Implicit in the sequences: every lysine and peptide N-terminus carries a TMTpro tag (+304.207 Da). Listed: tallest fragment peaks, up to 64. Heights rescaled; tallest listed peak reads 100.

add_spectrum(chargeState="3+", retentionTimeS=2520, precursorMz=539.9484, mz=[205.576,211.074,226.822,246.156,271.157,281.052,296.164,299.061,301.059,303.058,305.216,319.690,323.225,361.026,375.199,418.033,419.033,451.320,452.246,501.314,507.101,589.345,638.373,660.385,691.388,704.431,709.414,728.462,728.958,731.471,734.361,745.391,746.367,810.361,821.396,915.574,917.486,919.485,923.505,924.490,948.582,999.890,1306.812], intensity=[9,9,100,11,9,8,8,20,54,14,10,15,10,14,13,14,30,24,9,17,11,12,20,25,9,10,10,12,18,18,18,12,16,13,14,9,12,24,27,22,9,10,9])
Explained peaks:
m/z 501.314: y4
m/z 638.373: y5 +H
m/z 319.690: y5 2+
m/z 709.414: y6 +A
m/z 923.505: y8 +DV
m/z 452.246: b1 +M(ox)
m/z 810.361: b4 +NED
m/z 746.367: b4-CH4SO
m/z 305.216: cleaved tag
Proposed peptide: M(ox)NEDVAHNVLR
Reliability: 99%
Mods: oxidation on M1 | Theoretical neutral mass: 1616.8265 Da | Precursor error: -2.0 ppm | Protein match: Cardiolipin synthetase (Bd2389, Q6MKJ9) | Residues: 196-206

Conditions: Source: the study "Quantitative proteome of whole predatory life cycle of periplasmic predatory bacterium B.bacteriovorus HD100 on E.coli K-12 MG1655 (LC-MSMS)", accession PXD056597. The sample is from Bdellovibrio bacteriovorus HD100. The sample: strain: HD100 and K-12 MG1655; material: cell pellet; genotype: wild type; medium: Ca/HEPES buffer. The digestion used trypsin. These spectra were measured on Orbitrap Fusion Lumos.